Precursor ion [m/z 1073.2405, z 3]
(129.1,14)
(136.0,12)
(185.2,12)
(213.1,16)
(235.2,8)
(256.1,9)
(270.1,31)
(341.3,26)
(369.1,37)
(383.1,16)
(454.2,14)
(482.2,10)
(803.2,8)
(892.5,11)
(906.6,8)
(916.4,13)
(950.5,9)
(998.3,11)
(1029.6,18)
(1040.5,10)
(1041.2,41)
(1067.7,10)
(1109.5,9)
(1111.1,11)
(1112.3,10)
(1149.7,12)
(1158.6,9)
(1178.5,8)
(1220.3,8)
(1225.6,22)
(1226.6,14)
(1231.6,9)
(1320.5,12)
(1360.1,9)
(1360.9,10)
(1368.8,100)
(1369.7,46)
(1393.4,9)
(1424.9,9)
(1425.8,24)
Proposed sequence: LVGVIPEDQSVLRASNQGEPVILDINADAGK
Assignment confidence: 90%
Runners-up: none
Modified residues: none
Calculated mass: 3216.6990 Da
Error: +0.2 ppm
Backbone bonds with an ion: 11 of 30
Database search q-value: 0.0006
Identified fragments:
(129.1,14) "y1-H2O"
(136.0,12) "?"
(185.2,12) "a2 or b4(2+)"
(213.1,16) "b2"
(235.2,8) "?"
(256.1,9) "?"
(270.1,31) "b3"
(341.3,26) "a4"
(369.1,37) "b4"
(383.1,16) "?"
(454.2,14) "?"
(482.2,10) "b5"
(803.2,8) "y8"
(892.5,11) "?"
(906.6,8) "y18(2+)"
(916.4,13) "y9"
(950.5,9) "y27(3+)"
(998.3,11) "?"
(1029.6,18) "y10"
(1040.5,10) "?"
(1041.2,41) "y20(2+)"
(1067.7,10) "?"
(1109.5,9) "?"
(1111.1,11) "?"
(1112.3,10) "?"
(1149.7,12) "?"
(1158.6,9) "?"
(1178.5,8) "?"
(1220.3,8) "?"
(1225.6,22) "y12"
(1226.6,14) "y12+i"
(1231.6,9) "?"
(1320.5,12) "y25(2+)"
(1360.1,9) "?"
(1360.9,10) "?"
(1368.8,100) "y26(2+)"
(1369.7,46) "?"
(1393.4,9) "?"
(1424.9,9) "?"
(1425.8,24) "?"

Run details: Digestion protease: trypsin. The mass spectrometer used was Orbitrap Fusion, with HCD as the fragmentation method. MS2 resolution: low (0.5 m/z tolerance).